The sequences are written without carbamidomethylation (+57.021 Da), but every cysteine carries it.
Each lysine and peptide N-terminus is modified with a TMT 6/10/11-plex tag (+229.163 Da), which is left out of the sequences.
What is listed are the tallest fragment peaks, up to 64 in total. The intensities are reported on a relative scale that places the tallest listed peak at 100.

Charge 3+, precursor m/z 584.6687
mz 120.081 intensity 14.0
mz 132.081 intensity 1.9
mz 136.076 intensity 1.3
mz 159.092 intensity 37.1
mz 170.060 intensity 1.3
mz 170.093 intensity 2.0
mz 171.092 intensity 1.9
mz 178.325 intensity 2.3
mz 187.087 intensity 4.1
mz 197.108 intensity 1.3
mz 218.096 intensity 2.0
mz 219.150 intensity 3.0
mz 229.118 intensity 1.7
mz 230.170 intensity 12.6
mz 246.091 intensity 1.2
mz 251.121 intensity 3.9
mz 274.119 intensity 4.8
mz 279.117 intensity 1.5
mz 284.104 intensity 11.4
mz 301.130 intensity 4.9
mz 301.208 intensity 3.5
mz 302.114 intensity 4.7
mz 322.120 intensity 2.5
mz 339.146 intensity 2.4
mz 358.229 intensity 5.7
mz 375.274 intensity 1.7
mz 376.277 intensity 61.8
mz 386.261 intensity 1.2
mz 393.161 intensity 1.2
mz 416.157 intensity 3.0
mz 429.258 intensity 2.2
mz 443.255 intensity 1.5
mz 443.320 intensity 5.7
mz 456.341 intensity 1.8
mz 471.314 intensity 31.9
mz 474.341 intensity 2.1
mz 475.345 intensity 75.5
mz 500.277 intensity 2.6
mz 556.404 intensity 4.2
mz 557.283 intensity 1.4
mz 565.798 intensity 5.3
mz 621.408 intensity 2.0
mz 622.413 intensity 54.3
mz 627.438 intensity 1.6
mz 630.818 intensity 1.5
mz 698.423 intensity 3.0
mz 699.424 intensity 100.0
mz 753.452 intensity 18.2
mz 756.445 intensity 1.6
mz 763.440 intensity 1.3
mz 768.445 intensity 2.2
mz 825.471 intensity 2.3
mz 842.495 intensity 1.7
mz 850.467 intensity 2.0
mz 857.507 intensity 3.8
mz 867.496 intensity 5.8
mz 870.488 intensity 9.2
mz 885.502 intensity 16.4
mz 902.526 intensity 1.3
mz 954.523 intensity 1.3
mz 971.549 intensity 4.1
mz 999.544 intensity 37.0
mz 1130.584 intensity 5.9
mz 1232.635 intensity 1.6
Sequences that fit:
1) AGLIDWNMFVK, 99%
Chemical formula: C77[13C]8H132N16[15N]2O19S
Monoisotopic mass: 1750.9846 Da
Error: -0.2 ppm
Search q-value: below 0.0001
Protein's organism: Homo sapiens
Observed mass: 1750.984 Da
Fragment matches: 120.081 immonium F, 159.092 immonium W, 218.096 internal-NM-CO, 229.118 internal-ID, 230.170 whole tag, 246.091 internal-NM, 251.121 internal-MF-CO, 274.119 internal-DW-CO, 279.117 internal-MF, 301.130 internal-WN, 301.208 b1, 302.114 internal-DW, 358.229 b2, 376.277 y1, 393.161 internal-NMF, 416.157 internal-DWN, 443.320 a3, 471.314 b3, 475.345 y2, 622.413 y3, 699.424 b5, 753.452 y4, 850.467 y5-NH3, 857.507 a6, 867.496 y5, 885.502 b6, 971.549 a7, 999.544 b7, 1130.584 b8

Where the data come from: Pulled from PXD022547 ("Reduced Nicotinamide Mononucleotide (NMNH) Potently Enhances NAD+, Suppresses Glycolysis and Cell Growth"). Species: Homo sapiens. Sample conditions: material: cultured cells. Proteins were cut into peptides with trypsin. MS/MS on Orbitrap Fusion Lumos, fragmentation by HCD.